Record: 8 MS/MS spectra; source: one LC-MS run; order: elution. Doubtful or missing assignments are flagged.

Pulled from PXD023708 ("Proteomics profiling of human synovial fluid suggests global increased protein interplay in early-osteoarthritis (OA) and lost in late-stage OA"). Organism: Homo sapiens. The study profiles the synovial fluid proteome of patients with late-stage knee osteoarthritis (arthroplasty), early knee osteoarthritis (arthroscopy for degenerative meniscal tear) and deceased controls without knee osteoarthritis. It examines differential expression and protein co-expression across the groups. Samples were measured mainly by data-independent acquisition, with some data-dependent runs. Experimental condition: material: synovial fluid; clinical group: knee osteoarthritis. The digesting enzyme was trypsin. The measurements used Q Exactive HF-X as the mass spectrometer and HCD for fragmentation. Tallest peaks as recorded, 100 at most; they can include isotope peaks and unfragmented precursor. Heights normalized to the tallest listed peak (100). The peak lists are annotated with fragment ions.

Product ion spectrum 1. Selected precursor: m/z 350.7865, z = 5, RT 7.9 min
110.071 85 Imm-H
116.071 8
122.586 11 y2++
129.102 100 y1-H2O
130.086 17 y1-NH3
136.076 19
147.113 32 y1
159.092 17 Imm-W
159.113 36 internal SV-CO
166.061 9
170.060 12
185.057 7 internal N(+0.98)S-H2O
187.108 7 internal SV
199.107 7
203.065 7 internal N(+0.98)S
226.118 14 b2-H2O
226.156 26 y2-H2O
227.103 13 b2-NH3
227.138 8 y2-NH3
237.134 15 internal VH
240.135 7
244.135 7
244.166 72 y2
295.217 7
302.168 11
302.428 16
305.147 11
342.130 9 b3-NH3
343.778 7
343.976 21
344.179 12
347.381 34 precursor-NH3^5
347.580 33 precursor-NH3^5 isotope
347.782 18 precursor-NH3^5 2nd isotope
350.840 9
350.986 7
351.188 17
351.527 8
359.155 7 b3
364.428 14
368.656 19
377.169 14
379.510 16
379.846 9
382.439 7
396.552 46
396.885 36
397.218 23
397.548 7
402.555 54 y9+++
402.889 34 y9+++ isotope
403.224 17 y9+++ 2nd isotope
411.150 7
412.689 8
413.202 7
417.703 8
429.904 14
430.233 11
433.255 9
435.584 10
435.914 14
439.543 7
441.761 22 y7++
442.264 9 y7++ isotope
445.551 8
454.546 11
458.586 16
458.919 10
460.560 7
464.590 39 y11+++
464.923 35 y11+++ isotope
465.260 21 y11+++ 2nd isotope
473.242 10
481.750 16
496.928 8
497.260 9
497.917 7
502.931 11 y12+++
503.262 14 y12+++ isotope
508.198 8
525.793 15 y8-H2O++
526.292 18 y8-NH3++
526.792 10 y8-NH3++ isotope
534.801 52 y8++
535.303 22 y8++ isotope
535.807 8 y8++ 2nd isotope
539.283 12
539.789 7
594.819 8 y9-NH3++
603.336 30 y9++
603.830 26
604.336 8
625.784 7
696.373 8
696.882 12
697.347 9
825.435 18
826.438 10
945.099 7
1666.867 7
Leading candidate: KDN(+0.98)SVHWERPQKPK
Certainty: high
Alternatives: none in contention
Modifications: deamidation on N3
Chemical formula: C77H120N24O23
Theoretical neutral mass: 1748.8958 Da
Intensity explained: 58%
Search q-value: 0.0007
Protein match: Alpha-2-macroglobulin (A2M, P01023)
Organism: Homo sapiens
Residues the ladder does not order: K1-D2, S4-V5, E8-K12

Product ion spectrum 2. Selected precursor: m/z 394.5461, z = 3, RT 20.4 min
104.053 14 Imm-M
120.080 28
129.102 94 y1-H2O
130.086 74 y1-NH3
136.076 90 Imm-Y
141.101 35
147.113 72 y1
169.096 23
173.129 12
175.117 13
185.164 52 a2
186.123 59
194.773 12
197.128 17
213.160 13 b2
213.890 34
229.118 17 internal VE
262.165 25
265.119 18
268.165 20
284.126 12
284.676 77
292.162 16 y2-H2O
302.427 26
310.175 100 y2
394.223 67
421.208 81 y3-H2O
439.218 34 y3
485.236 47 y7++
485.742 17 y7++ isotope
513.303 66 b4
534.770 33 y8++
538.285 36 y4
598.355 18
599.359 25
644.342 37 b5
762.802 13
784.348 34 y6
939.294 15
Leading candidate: LVK(+57.02)DMVEYK
Certainty: medium
Alternatives: none in contention

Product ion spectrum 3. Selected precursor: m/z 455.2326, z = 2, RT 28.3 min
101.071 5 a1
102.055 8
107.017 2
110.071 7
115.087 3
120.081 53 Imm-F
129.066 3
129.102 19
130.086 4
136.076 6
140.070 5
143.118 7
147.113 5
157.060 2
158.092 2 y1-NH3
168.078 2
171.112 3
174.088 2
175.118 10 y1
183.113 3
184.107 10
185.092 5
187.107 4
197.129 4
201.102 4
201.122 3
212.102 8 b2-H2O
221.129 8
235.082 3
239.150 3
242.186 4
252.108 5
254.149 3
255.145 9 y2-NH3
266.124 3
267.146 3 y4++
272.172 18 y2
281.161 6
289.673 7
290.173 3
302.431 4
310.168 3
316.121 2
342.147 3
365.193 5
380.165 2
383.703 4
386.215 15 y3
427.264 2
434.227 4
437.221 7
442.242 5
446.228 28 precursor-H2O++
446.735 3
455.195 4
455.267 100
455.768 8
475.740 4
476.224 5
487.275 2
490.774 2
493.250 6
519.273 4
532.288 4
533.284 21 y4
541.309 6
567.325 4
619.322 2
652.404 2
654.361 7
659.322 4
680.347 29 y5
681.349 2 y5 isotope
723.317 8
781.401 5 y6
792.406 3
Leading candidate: QTFFNPR
Certainty: high
Alternatives: none in contention
Modifications: none
Chemical formula: C42H60N12O11
Theoretical neutral mass: 908.4505 Da
Intensity explained: 36%
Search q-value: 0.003
Protein match: Prothrombin (F2, P00734)
Organism: Homo sapiens
Specificity: one end was not made by the enzyme
Residues the ladder does not order: none

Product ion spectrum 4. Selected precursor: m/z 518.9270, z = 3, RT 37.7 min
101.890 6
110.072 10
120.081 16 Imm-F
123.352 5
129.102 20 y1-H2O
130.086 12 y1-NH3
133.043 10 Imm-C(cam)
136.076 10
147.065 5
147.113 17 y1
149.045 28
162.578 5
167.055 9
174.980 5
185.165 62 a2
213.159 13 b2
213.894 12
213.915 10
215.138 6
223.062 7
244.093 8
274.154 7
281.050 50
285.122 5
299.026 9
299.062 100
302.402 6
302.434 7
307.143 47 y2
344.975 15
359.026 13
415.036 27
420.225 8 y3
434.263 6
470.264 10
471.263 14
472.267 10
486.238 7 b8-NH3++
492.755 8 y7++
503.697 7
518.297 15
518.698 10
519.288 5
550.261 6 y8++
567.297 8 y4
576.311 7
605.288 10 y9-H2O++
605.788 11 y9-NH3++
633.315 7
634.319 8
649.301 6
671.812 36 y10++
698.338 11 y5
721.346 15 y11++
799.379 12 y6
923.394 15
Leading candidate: LVDQDK(+57.02)TMFIC(+57.02)K
Certainty: medium
Alternatives: none in contention

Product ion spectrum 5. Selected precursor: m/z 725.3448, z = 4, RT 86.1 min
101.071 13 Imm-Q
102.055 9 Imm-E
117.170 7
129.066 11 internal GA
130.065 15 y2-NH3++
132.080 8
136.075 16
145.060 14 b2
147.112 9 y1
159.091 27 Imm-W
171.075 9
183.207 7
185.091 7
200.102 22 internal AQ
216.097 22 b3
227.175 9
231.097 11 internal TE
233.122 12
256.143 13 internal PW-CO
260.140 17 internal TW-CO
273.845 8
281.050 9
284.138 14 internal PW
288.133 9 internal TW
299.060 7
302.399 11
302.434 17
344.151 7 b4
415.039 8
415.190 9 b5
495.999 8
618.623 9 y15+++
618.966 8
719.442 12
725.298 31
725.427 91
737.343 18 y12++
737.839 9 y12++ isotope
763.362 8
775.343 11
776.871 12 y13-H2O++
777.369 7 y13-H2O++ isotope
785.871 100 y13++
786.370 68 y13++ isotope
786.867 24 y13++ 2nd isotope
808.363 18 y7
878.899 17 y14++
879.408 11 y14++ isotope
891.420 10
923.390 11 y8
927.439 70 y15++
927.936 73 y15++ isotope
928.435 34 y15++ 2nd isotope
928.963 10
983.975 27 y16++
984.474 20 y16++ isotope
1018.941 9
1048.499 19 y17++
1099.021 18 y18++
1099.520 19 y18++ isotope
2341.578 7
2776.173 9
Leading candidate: SGAQATWTELPWPHEK(+57.02)VDGALC(+57.02)MEK
Certainty: low
Alternatives: SGAQATWTELPWPH(+57.02)EKVDGALC(+57.02)MEK, very low

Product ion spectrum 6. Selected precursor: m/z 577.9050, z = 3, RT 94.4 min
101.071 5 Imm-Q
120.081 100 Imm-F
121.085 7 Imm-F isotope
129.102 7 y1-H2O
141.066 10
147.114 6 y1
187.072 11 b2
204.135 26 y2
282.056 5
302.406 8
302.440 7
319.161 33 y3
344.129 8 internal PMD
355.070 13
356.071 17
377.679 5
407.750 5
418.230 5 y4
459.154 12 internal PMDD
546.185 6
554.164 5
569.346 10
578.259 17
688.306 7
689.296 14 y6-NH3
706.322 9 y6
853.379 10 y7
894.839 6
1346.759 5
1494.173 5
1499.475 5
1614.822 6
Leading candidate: ADSPMDDFFQC(+57.02)VN(+0.98)GK
Certainty: high
Alternatives: none in contention
Modifications: carbamidomethylation on C11 and deamidation on N13
Chemical formula: C73H106N18O27S2
Theoretical neutral mass: 1730.6916 Da
Intensity explained: 64%
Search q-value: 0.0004
Protein match: Complement factor I (CFI, P05156)
Organism: Homo sapiens
Residues the ladder does not order: A1-D2, S3-F8, Q10-C11

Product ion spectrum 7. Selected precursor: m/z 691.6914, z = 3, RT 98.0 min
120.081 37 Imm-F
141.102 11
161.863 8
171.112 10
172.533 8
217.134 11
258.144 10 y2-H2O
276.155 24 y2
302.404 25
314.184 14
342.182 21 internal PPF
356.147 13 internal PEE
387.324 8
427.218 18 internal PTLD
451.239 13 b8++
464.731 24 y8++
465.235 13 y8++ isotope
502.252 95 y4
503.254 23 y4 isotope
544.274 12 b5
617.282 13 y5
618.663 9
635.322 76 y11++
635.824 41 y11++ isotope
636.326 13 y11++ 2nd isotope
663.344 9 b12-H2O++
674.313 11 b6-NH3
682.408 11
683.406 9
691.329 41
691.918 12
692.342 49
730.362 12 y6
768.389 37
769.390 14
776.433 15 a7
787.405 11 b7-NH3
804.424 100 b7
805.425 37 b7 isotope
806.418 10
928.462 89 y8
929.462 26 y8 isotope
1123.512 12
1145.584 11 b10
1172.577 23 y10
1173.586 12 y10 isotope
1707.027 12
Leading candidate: K(+57.02)SDVGFLPPFPTLDPEEK
Certainty: very low
Alternatives: none in contention

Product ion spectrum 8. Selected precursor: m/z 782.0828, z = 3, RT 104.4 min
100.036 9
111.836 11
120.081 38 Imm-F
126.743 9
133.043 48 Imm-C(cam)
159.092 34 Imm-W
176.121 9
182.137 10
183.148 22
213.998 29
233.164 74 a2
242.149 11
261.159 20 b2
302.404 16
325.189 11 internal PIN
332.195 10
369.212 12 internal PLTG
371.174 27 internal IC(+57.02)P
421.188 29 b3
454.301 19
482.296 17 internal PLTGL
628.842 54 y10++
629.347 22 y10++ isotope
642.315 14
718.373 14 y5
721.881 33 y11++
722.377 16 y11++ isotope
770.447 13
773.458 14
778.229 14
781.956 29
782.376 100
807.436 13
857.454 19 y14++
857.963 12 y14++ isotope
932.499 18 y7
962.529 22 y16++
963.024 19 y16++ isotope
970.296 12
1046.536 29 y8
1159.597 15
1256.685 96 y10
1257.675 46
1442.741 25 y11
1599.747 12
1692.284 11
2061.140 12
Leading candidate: FIC(+57.02)PLTGLWPINTLK(+57.02)C(+57.02)TPR
Certainty: very low
Alternatives: none in contention